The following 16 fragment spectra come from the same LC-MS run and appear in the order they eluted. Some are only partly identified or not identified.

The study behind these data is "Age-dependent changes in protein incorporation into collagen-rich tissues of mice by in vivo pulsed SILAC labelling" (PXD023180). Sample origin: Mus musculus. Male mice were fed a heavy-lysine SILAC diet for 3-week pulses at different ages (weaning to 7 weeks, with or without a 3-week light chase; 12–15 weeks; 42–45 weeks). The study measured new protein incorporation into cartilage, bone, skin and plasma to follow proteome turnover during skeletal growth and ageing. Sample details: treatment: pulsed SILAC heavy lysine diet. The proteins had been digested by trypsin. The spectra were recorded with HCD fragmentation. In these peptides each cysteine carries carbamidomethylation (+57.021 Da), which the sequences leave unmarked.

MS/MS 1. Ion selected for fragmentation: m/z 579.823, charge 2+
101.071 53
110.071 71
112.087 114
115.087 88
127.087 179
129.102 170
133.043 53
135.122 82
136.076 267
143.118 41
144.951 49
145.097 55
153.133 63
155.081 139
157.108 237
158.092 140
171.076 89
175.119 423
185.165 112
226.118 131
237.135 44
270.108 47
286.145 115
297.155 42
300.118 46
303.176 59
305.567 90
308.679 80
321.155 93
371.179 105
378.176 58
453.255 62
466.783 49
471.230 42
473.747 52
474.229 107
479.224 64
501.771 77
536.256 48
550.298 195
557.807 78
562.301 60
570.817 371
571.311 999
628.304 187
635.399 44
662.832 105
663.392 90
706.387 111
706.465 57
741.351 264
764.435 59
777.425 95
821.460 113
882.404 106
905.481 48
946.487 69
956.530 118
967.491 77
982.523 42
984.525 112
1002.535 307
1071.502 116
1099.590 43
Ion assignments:
Imm-Q: 101.071
Imm-R-17: 112.087
Imm-Y: 136.076
y1-18: 157.108
y1-17: 158.092
y1: 175.119
internal-PQ: 226.118
b2-17: 237.135
internal-PQA: 297.155
y2-17: 321.155
y3-17: 378.176
b4: 453.255
y4-17: 479.224
y9^2+: 501.771
parent-18^2+: 570.817
parent-17^2+: 571.311
a6: 635.399
b6: 663.392
y6: 706.387
b7: 764.435
y7: 777.425
b8: 821.460
y8: 905.481
a9: 956.530
b9-17: 967.491
b9: 984.525
y9: 1002.535
Peptide: RPQAPITGYR (0.99)
Modified residues: none; Share of listed intensity explained: 56%; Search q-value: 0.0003; Species: Mus musculus; Precursor neutral mass: 1157.631 Da

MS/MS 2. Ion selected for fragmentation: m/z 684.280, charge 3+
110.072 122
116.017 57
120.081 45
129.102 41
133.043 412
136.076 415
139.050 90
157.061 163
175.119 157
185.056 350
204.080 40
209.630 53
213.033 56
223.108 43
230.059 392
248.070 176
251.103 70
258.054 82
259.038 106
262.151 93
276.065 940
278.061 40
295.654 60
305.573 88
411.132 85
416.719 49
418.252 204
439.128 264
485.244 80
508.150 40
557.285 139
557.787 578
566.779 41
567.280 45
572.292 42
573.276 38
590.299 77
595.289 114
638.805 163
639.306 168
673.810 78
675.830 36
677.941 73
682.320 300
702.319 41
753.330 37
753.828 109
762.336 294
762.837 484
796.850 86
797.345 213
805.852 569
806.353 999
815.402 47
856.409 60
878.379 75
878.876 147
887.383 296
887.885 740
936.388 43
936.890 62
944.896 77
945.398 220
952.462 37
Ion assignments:
Imm-H: 110.072
a1: 133.043
Imm-Y: 136.076
y1: 175.119
y3^2+: 209.630
internal-YS-28: 223.108
a2: 248.070
internal-YS: 251.103
b2-18: 258.054
y2: 262.151
b2: 276.065
y5^2+: 295.654
a3: 411.132
y7^2+: 416.719
y3: 418.252
b3: 439.128
y8^2+: 485.244
b4-18: 508.150
y9^2+: 566.779
y9^2+ 13C: 567.280
y5-18: 572.292
y5-17: 573.276
y5: 590.299
y10^2+: 595.289
y11^2+: 638.805
y11^2+ 13C: 639.306
y12-17^2+: 673.810
parent-17^3+: 677.941
y12^2+: 682.320
y6-17: 702.319
y13-18^2+: 753.330
y13-17^2+: 753.828
y13^2+: 762.336
y13^2+ 13C: 762.837
y14-18^2+: 796.850
y14-17^2+: 797.345
y14^2+: 805.852
y14^2+ 13C: 806.353
y7-17: 815.402
y15-18^2+: 878.379
y15-17^2+: 878.876
y15^2+: 887.383
y15^2+ 13C: 887.885
y16-17^2+: 936.388
y16-17^2+ 13C: 936.890
y16^2+: 944.896
y16^2+ 13C: 945.398
y8-17: 952.462
Peptide: CDYSCSSGYHLEGDRSR with an M+2 precursor (0.99)
Modified residues: only the fixed ones; Share of listed intensity explained: 80%; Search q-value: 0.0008; Species: Mus musculus; Precursor neutral mass: 2049.818 Da (M+2 peak)

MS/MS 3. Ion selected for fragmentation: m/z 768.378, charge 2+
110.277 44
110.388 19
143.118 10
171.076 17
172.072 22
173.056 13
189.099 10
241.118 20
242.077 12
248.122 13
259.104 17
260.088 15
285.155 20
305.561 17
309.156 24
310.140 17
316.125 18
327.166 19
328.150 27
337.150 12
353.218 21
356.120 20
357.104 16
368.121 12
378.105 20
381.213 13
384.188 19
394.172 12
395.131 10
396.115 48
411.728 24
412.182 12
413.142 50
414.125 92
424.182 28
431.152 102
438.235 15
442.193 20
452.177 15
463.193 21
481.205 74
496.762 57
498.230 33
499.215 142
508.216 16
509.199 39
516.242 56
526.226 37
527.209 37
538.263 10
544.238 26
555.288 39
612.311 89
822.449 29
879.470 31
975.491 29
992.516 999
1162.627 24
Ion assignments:
internal-P(+15.99)G: 171.076
internal-NG: 172.072
b2: 173.056
b3-18: 242.077
internal-GSN: 259.104
b3: 260.088
internal-NGI: 285.155
internal-GSNG: 316.125
b4-18: 356.120
b4-17: 357.104
internal-IP(+15.99)GP: 381.213
y8^2+: 411.728
b5-18: 413.142
b5-17: 414.125
b5: 431.152
internal-P(+15.99)GPIG: 438.235
y10^2+: 496.762
a6: 516.242
b6-18: 526.226
b6-17: 527.209
y5-17: 538.263
b6: 544.238
y5: 555.288
y6: 612.311
y8: 822.449
y9: 879.470
y10-17: 975.491
y10: 992.516
y12: 1162.627
Peptide: DGSNGIP(+15.99)GPIGPP(+15.99)GP(+15.99)R (0.35) / DGSNGIP(+15.99)GPIGP(+15.99)P(+15.99)GPR (0.35)
Precursor neutral mass: 1534.741 Da

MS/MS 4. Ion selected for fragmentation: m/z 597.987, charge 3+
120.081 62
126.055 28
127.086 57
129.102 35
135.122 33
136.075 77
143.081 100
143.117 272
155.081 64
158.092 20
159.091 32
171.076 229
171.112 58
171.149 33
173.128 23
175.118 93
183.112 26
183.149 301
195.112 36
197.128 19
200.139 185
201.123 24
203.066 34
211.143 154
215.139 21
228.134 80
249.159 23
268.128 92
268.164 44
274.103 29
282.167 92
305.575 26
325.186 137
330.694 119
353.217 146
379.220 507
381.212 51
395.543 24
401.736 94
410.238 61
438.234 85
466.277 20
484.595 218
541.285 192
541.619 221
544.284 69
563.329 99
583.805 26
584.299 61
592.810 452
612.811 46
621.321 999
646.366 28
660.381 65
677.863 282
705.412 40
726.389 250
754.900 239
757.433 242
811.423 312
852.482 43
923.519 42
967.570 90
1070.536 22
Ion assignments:
Imm-F: 120.081
internal-GP-28: 127.086
internal-P(+15.99)G-28: 143.081
a2: 143.117
internal-GP: 155.081
y1-17: 158.092
internal-P(+15.99)G: 171.076
b2: 171.112
y1: 175.118
internal-PL-28: 183.149
internal-PL: 211.143
internal-P(+15.99)GP: 268.128
internal-GPL: 268.164
internal-GPLG: 325.186
internal-LP(+15.99)GP: 381.212
y7^2+: 401.736
a5: 410.238
b5: 438.234
y16^3+: 541.285
y16^3+ 13C: 541.619
y10^2+: 544.284
y11-18^2+: 583.805
y11-17^2+: 584.299
y11^2+: 592.810
y12-17^2+: 612.811
y12^2+: 621.321
y6: 646.366
y13^2+: 677.863
y14^2+: 726.389
y15^2+: 754.900
y16^2+: 811.423
y10-17: 1070.536
Peptide: GLP(+15.99)GPLGPP(+15.99)GDRGPIGFR (0.75)
Precursor neutral mass: 1790.939 Da

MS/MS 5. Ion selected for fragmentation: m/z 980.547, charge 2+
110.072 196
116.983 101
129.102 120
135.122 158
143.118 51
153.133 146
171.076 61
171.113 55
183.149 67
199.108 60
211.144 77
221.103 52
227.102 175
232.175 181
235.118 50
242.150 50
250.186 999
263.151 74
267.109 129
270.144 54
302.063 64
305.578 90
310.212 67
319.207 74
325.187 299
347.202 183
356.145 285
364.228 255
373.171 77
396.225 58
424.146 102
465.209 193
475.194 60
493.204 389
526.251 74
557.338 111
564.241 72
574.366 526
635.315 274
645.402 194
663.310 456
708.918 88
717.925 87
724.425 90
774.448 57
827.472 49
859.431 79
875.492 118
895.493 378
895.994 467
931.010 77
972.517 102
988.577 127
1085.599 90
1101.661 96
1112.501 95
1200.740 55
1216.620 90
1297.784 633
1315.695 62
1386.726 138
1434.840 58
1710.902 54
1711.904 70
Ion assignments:
Imm-H: 110.072
y1-18: 135.122
a2: 143.118
y1: 153.133
b2: 171.113
internal-PL-28: 183.149
internal-PE-28: 199.108
internal-PL: 211.144
internal-PE: 227.102
y2-18: 232.175
internal-HP: 235.118
y2: 250.186
internal-EH: 267.109
internal-PVL: 310.212
internal-PLN: 325.187
y3-17: 347.202
internal-PEE: 356.145
y3: 364.228
internal-APLN: 396.225
internal-PEEH: 493.204
b5: 526.251
y5-17: 557.338
y5: 574.366
a6: 635.315
y6: 645.402
b6: 663.310
y13-18^2+: 708.918
y13^2+: 717.925
y7: 774.448
b8: 859.431
y8: 875.492
y16^2+: 895.493
y16^2+ 13C: 895.994
y17^2+: 931.010
b9: 972.517
y9: 988.577
b10: 1085.599
y10: 1101.661
y11: 1200.740
y12: 1297.784
b12: 1315.695
b13: 1386.726
y13: 1434.840
b16: 1710.902
b16 13C: 1711.904
Peptide: VAPEEHPVLLTEAPLNPK(+6.02) (0.99)
Modified residues: a heavy SILAC label on K18; Share of listed intensity explained: 84%; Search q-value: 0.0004; Precursor neutral mass: 1959.079 Da

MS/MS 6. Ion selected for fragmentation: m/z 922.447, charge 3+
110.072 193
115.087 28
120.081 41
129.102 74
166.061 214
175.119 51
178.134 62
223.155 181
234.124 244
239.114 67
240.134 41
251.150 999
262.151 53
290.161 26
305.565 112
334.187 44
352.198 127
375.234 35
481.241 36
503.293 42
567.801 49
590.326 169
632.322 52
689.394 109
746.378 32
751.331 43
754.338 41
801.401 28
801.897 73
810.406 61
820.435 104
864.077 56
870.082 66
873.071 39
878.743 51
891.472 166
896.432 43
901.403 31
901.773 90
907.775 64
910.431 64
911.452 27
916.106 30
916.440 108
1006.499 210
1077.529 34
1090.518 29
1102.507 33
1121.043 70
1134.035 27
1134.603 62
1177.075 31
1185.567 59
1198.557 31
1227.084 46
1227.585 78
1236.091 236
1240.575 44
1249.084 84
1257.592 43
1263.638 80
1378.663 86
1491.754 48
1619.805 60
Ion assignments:
Imm-H: 110.072
Imm-F: 120.081
y1: 175.119
a2: 223.155
internal-HT: 239.114
b2: 251.150
y2: 262.151
b3-18: 334.187
b3: 352.198
y3: 375.234
b4: 481.241
y4: 503.293
y10^2+: 567.801
y5: 590.326
y11^2+: 632.322
y6: 689.394
y13^2+: 746.378
b7: 754.338
y14-18^2+: 801.897
y7: 820.435
y8: 891.472
b8: 901.403
parent-18^3+: 916.106
parent-17^3+: 916.440
y9: 1006.499
y19-17^2+: 1090.518
y20-17^2+: 1134.035
y10: 1134.603
y21-17^2+: 1198.557
y22-17^2+: 1249.084
y22^2+: 1257.592
y11: 1263.638
y12: 1378.663
y13: 1491.754
Peptide: LHTESGEFSRQ(+0.98)LDEKDAMVSQLSR with an M+1 precursor (0.85) / LHTESGEFSRQLDEKDAMVSQLSR with an M+2 precursor (0.05)
Modified residues: deamidation on Q11; Share of listed intensity explained: 62%; Species: Mus musculus; Precursor neutral mass: 2764.319 Da (M+1 peak)

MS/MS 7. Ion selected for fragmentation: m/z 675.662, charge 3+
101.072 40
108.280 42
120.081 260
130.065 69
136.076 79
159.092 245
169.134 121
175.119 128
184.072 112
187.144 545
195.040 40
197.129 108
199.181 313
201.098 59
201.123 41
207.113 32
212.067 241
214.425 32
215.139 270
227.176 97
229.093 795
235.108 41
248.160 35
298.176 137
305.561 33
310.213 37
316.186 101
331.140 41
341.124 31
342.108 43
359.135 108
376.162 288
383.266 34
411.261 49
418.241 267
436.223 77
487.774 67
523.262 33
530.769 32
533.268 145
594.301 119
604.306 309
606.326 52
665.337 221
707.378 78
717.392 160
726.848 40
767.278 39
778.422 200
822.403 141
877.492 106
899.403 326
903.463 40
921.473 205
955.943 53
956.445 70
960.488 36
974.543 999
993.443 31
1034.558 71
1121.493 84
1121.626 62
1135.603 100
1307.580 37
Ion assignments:
Imm-Y: 136.076
Imm-W: 159.092
y1: 175.119
a2: 199.181
b2: 227.176
y4: 418.241
y5: 533.268
y6: 604.306
y7: 717.392
y16^2+: 899.403
y8: 903.463
y17^2+: 955.943
y17^2+ 13C: 956.445
y9: 960.488
b8: 993.443
b10: 1121.493
b11: 1307.580
Peptide: LLGYDRCDAGWLADGSVR with an M+1 precursor (0.99)
Modified residues: only the fixed ones; Share of listed intensity explained: 27%; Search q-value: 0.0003; Species: Mus musculus; Precursor neutral mass: 2023.964 Da (M+1 peak)

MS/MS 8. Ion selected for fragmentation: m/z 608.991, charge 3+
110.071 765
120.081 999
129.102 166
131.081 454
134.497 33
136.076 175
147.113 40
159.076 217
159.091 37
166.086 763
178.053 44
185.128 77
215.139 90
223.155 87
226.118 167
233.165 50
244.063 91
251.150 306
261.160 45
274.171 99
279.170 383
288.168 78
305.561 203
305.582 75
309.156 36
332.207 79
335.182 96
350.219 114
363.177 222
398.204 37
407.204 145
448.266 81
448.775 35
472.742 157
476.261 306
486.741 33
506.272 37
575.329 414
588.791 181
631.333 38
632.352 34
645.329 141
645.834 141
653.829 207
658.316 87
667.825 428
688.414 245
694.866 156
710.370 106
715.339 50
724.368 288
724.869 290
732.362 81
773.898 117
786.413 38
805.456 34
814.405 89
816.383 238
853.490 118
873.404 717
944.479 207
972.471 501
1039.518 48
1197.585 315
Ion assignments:
Imm-H: 110.071
Imm-F: 120.081
a2: 131.081
b2: 159.076
y1: 166.086
internal-HL-28: 223.155
internal-PQ: 226.118
internal-HL: 251.150
y2-18: 261.160
y2: 279.170
internal-HLV: 350.219
internal-PQH: 363.177
internal-PQHL: 476.261
b10^2+: 486.741
internal-PQHLV: 575.329
b13^2+: 667.825
internal-PQHLVL: 688.414
b14^2+: 724.368
b14^2+ 13C: 724.869
b15^2+: 773.898
b8: 816.383
y7: 853.490
b9: 873.404
a10: 944.479
b10: 972.471
b12: 1197.585
Peptide: SAGSRIEDGVPQHLVLF (0.99)
Modified residues: none; Share of listed intensity explained: 72%; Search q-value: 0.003; Species: Mus musculus; Precursor neutral mass: 1823.951 Da

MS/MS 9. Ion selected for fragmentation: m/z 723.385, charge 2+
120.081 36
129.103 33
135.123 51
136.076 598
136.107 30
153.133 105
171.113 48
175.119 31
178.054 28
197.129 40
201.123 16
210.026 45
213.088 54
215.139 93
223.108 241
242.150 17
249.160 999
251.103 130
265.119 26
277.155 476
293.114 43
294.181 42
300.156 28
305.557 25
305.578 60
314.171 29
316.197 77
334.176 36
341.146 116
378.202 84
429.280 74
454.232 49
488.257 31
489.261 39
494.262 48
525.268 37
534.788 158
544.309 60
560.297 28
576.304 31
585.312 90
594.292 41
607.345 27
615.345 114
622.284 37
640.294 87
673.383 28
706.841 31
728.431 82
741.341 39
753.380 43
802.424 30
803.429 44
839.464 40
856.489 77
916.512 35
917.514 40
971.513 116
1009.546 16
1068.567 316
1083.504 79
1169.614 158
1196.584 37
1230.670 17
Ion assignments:
y1-18: 135.123
Imm-Y: 136.076
y1-17: 136.107
y1: 153.133
internal-IT-18: 197.129
internal-PD: 213.088
internal-IT: 215.139
internal-QL: 242.150
a2: 249.160
b2: 277.155
internal-LAD: 300.156
y2: 316.197
internal-PDQ: 341.146
b3: 378.202
y3: 429.280
internal-PDQL: 454.232
internal-PDQLA: 525.268
y9^2+: 534.788
y4: 544.309
y10-18^2+: 576.304
y10^2+: 585.312
y5: 615.345
internal-PDQLAD: 640.294
y6: 728.431
y7-17: 839.464
y7: 856.489
y8: 971.513
y9: 1068.567
y10: 1169.614
Peptide: YITPDQLADLYK(+6.02) (0.99)
Modified residues: a heavy SILAC label on K12; Share of listed intensity explained: 73%; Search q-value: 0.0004; Species: Mus musculus; Precursor neutral mass: 1444.755 Da

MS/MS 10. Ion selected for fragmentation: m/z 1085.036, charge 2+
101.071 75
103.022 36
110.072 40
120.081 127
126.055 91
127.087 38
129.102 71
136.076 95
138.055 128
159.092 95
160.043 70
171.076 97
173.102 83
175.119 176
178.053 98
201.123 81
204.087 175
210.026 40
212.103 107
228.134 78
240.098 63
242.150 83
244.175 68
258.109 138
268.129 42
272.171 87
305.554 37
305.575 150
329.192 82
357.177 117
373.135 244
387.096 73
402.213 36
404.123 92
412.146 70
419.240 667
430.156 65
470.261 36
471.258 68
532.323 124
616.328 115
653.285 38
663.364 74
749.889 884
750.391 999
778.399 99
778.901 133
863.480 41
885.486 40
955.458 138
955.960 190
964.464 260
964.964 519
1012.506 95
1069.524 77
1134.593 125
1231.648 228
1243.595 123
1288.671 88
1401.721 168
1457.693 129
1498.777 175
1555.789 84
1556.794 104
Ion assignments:
a2: 101.071
Imm-F: 120.081
internal-P(+15.99)G: 171.076
y1: 175.119
internal-SL: 201.123
internal-P(+15.99)GS-18: 240.098
b3: 242.150
internal-P(+15.99)GS: 258.109
internal-GPP(+15.99): 268.129
internal-P(+15.99)GSD: 373.135
y3-17: 402.213
y3: 419.240
internal-P(+15.99)GSDG: 430.156
y4: 532.323
y11^2+: 616.328
b8-18: 653.285
y5: 663.364
y14^2+: 749.889
y14^2+ 13C: 750.391
y15^2+: 778.399
y15^2+ 13C: 778.901
y7: 863.480
y19-18^2+: 955.458
y19-18^2+ 13C: 955.960
y19^2+: 964.464
y19^2+ 13C: 964.964
y10: 1134.593
y11: 1231.648
y12: 1288.671
y13: 1401.721
y14: 1498.777
y15: 1555.789
y15 13C: 1556.794
Peptide: AGLP(+15.99)GSDGPP(+15.99)GPP(+15.99)GTSLMLPFR (0.70)
Precursor neutral mass: 2168.057 Da

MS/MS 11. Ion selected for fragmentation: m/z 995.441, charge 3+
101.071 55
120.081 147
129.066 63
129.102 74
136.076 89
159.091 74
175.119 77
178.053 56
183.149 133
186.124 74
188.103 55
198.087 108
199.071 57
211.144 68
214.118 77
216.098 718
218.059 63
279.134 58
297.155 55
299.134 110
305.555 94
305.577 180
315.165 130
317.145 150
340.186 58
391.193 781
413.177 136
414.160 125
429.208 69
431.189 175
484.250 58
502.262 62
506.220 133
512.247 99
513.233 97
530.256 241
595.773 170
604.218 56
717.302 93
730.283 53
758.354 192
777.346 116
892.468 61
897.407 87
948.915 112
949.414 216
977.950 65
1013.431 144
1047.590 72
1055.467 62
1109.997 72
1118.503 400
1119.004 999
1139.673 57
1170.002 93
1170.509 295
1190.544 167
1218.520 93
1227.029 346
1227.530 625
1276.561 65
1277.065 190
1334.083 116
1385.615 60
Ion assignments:
Imm-Q: 101.071
Imm-F: 120.081
y1: 175.119
a2: 188.103
b2-18: 198.087
b2-17: 199.071
b2: 216.098
internal-TNV-18: 297.155
b3-18: 299.134
internal-TNV: 315.165
b3: 317.145
internal-PIE: 340.186
b4-18: 413.177
b4-17: 414.160
internal-NTNV: 429.208
b4: 431.189
a5: 502.262
b5-18: 512.247
b5-17: 513.233
b5: 530.256
y13-18^2+: 758.354
y19^2+: 1170.509
y20-18^2+: 1218.520
y20^2+: 1227.530
y21^2+: 1277.065
y22^2+: 1334.083
y12-17: 1385.615
Peptide: TNTNVNCPIECFMP(+15.99)LDVQADRDDSR with an M+1 precursor (0.50) / TNTNVNCPIECFM(+15.99)PLDVQADRDDSR with an M+1 precursor (0.25) / TNTNVNCP(+15.99)IECFMPLDVQADRDDSR with an M+1 precursor (0.15)
Species: Mus musculus; Precursor neutral mass: 2983.301 Da (M+1 peak)

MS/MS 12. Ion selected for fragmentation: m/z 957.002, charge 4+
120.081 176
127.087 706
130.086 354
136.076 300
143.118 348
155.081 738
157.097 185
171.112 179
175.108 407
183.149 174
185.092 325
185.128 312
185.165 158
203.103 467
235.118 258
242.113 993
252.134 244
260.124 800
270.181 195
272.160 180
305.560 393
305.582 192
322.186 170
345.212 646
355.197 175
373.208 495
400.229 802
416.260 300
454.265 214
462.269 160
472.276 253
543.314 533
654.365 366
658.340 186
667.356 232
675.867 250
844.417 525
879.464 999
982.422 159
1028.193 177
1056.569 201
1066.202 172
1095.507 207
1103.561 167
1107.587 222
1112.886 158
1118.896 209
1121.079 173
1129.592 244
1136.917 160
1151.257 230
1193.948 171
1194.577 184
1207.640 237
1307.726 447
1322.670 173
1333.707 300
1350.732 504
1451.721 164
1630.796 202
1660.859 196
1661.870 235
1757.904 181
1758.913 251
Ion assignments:
Imm-Y: 136.076
a2: 175.108
b2-18: 185.092
b2: 203.103
b3-18: 242.113
b3: 260.124
internal-GIV: 270.181
internal-TGI: 272.160
internal-HAI: 322.186
a4: 345.212
b4-18: 355.197
b4: 373.208
y4: 416.260
b5-18: 454.265
b5: 472.276
b18-18: 1758.913
Peptide: TTGIVLDSGDGVTHNVPIYEGYALPHAIMRLDLAGR with an M+3 precursor (0.50) / TTGIVM(+15.99)DSGDGVTHTVPIYEGYALPHAILRLDLAGR (0.10)
Precursor neutral mass: 3823.979 Da (M+3 peak)

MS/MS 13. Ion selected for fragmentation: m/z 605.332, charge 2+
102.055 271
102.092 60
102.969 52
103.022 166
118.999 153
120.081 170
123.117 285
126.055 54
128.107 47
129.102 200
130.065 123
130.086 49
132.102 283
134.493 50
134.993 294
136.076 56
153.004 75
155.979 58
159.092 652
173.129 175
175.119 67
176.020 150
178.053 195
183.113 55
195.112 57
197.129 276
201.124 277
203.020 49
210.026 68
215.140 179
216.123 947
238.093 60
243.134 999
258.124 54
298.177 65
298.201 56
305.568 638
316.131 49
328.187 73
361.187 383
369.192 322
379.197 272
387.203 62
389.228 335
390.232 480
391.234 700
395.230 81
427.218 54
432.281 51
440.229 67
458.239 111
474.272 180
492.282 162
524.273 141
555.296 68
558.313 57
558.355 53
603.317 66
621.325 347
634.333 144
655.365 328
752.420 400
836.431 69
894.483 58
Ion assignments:
Imm-E: 102.055
y1: 132.102
Imm-W: 159.092
a2: 173.129
b2-18: 183.113
b2: 201.124
y2-18: 243.134
internal-PSI: 298.177
b3-18: 369.192
internal-PPPS: 379.197
b3: 387.203
internal-PPSI: 395.230
internal-PSIE: 427.218
b4-18: 440.229
b4: 458.239
internal-PPPSI: 492.282
internal-PPSIE: 524.273
b5: 555.296
y5: 558.313
internal-PPPSIE: 621.325
b6-18: 634.333
y6: 655.365
y7: 752.420
b8: 836.431
Peptide: VTWAPPPSIEL (0.99)
Modified residues: none; Share of listed intensity explained: 43%; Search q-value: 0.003; Species: Mus musculus; Precursor neutral mass: 1208.649 Da

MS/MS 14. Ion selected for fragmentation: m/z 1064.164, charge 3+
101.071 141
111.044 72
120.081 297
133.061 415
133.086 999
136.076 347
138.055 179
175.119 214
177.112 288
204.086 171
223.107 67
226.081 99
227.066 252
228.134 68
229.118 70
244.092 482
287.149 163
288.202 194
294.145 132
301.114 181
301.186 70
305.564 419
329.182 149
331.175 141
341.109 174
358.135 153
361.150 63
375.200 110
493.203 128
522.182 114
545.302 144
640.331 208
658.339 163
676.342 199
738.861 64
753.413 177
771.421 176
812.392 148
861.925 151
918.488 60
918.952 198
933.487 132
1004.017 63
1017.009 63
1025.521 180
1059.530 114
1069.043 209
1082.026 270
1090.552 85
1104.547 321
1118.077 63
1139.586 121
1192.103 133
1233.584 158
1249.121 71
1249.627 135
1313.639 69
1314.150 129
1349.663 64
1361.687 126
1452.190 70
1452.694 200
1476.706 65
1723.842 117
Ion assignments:
Imm-Q: 101.071
Imm-F: 120.081
Imm-Y: 136.076
y1: 175.119
b2-18: 226.081
b2-17: 227.066
b2: 244.092
y2: 288.202
b3: 301.114
b4-17: 341.109
b4: 358.135
y5: 545.302
y6-18: 658.339
y6: 676.342
y14^2+: 738.861
y15^2+: 812.392
y16^2+: 861.925
y9: 933.487
y11: 1104.547
y12: 1233.584
y13: 1361.687
y14: 1476.706
Peptide: DQGGYEDFVEGLRVFDKEGNGTVMGAELR with an M+2 precursor (0.90)
Modified residues: none; Share of listed intensity explained: 38%; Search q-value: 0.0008; Species: Mus musculus; Precursor neutral mass: 3189.470 Da (M+2 peak)

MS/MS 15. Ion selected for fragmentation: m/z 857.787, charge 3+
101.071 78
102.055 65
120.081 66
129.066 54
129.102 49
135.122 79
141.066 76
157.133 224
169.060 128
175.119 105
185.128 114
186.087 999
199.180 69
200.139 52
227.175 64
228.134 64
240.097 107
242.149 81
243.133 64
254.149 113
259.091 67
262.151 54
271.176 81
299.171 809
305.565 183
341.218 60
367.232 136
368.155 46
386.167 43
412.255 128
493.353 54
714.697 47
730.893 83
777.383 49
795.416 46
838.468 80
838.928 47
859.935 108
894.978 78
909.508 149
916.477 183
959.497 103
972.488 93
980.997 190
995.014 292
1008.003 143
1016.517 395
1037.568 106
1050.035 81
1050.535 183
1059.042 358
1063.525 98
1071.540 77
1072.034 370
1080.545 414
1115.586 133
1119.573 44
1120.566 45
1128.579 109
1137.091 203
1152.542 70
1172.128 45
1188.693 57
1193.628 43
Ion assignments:
Imm-Q: 101.071
Imm-E: 102.055
b2-17: 169.060
y1: 175.119
b2: 186.087
internal-LL-28: 199.180
internal-NL-28: 200.139
internal-LL: 227.175
internal-NL: 228.134
internal-LQ: 242.149
internal-EI: 243.133
internal-EE: 259.091
y2: 262.151
a3: 271.176
b3: 299.171
internal-NLL: 341.218
b4: 412.255
y12^2+: 730.893
y13^2+: 795.416
y14^2+: 859.935
y15^2+: 916.477
y16-17^2+: 972.488
y16^2+: 980.997
y17-17^2+: 1008.003
y17^2+: 1016.517
y18-18^2+: 1071.540
y18-17^2+: 1072.034
y18^2+: 1080.545
y9: 1119.573
y9 13C: 1120.566
y19-17^2+: 1128.579
y19^2+: 1137.091
y20^2+: 1193.628
Peptide: ANLLQAEIEELR(+0.98)ATLEQTERSR (0.85) / ANLLQAEIEELRATLEQTER(+0.98)SR (0.05)
Modified residues: citrullination on R12; Share of listed intensity explained: 62%; Precursor neutral mass: 2570.339 Da

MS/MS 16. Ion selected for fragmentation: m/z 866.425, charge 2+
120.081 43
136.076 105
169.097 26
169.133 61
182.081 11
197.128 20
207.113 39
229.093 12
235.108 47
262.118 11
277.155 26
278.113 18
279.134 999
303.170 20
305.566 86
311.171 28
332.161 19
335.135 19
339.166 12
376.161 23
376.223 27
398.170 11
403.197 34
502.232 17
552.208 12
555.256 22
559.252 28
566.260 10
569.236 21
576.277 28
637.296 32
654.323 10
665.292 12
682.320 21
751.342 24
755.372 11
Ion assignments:
Imm-F: 120.081
Imm-Y: 136.076
internal-PV-28: 169.133
y1: 182.081
internal-PV: 197.128
a2: 207.113
internal-NN: 229.093
b2: 235.108
internal-FN: 262.118
internal-YN: 278.113
y2: 279.134
internal-NPV: 311.171
internal-YNG: 335.135
internal-FNN: 376.161
b3: 398.170
b5-17: 552.208
b5: 569.236
a6: 654.323
b6-17: 665.292
b6: 682.320
b7-18: 751.342
Peptide: AYYNGISLFNNPVPY (0.85)
Modified residues: none; Share of listed intensity explained: 80%; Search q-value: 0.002; Species: Mus musculus; Precursor neutral mass: 1730.835 Da